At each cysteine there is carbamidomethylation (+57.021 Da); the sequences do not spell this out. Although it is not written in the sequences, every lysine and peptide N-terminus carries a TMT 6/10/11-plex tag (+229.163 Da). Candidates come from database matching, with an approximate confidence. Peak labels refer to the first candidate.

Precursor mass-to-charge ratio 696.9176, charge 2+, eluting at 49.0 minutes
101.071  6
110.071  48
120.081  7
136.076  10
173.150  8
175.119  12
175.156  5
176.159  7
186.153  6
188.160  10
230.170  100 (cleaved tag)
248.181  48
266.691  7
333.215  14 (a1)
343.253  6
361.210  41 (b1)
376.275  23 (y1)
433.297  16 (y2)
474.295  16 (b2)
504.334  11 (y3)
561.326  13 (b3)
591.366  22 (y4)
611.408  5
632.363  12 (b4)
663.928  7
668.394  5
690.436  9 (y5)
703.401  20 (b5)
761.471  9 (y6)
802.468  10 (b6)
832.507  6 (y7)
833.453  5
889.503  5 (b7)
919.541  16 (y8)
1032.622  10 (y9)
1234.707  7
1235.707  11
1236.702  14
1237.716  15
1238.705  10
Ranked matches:
#1 MISAAVSAGK | 99%
Formula: C55[13C]8H111N13[15N]2O17S
Share of listed intensity explained: 58%
Bond coverage: 9 of 9
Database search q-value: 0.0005
Protein: Acidic mammalian chitinase (LOC106097698, A0A669B4D2)
Taxon: Oreochromis niloticus
Neutral mass: 1391.821 Da

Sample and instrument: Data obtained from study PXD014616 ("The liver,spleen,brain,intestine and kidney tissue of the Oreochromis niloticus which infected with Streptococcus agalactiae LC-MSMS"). Material from Oreochromis niloticus niloticus was analysed. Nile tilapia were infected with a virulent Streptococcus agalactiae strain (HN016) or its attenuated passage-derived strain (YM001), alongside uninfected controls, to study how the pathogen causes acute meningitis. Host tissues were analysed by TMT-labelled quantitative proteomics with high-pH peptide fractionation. Sample details: fraction: 10. The digest was prepared with trypsin. The instrument was Q Exactive, and the fragmentation method was HCD.